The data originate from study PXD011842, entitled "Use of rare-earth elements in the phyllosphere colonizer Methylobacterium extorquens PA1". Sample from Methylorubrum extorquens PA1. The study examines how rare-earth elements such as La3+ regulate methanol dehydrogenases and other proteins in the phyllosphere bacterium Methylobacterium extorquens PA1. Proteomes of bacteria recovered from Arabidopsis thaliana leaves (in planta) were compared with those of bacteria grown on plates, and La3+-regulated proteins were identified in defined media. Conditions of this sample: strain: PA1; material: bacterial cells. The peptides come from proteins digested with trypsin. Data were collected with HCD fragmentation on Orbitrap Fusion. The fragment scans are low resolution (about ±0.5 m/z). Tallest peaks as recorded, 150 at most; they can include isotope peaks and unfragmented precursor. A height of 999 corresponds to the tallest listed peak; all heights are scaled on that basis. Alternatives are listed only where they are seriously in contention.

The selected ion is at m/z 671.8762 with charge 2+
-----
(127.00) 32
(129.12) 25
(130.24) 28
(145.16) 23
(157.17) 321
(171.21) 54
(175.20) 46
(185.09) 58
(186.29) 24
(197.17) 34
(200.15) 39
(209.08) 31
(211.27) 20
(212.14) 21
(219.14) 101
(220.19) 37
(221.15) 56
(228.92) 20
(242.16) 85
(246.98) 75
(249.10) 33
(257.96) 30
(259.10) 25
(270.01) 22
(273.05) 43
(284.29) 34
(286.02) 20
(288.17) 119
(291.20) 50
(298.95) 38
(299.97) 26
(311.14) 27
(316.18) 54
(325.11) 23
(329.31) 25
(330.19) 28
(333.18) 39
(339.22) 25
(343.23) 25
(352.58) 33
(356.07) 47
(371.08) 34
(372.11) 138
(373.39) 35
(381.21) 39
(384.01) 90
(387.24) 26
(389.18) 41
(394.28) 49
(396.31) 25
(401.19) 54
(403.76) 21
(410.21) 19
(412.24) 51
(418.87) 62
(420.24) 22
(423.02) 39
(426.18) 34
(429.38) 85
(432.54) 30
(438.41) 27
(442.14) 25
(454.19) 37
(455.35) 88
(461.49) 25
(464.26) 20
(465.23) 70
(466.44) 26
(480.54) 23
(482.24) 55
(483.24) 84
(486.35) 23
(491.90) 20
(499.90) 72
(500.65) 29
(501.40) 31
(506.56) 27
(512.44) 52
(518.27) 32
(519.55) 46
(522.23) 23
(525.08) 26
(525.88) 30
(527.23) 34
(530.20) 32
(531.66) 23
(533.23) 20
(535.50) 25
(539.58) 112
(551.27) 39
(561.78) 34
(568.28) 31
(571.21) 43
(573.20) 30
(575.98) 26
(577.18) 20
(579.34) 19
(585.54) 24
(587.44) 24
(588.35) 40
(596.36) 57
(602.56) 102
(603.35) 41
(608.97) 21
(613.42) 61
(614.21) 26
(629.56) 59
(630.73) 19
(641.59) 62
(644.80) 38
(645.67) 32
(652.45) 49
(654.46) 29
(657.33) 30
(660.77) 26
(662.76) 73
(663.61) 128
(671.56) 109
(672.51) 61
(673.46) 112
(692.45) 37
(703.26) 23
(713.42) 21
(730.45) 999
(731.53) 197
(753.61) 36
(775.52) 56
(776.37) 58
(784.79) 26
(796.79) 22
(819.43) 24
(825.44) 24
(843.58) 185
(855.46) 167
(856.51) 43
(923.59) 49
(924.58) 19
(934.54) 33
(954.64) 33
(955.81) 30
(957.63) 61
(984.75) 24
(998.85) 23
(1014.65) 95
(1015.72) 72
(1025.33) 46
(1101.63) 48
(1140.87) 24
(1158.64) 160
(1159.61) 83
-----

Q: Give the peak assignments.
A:
y1+ +R 175.20
y2+ +L 288.17
y3+ +V 387.24
y4+ +N 501.40
y5+ +T 602.56
y7+ +GA 730.45
y8+ +I 843.58
y9+ +N 957.63
y10+ +G 1014.65
y11+ +S 1101.63
y12+ +G 1158.64
b2+ +AI 185.09
b3+ +G 242.16
b4+ +S 329.31
b7+ +GNI 613.42
b6-H2O+ 482.24
b6-NH3+ 483.24
b7-NH3+ 596.36
a2+ 157.17
y7+ isotope 731.53
y10+ isotope 1015.72
y12+ isotope 1159.61

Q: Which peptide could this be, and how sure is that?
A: {"AIGSGNIGATNVLR": "99%"}

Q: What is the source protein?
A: Glycerol-3-phosphate acyltransferase (plsY, A9W739), residues 42 to 55.

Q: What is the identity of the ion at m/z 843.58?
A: Ion: y8+. m/z: 843.58. Corresponds to the last 8 residues (IGATNVLR), charge 1+.

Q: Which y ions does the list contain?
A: y1, y2, y3, y4, y5, y7, y8, y9, y10, y11 and y12.

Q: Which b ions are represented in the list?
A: b2, b3, b4 and b7.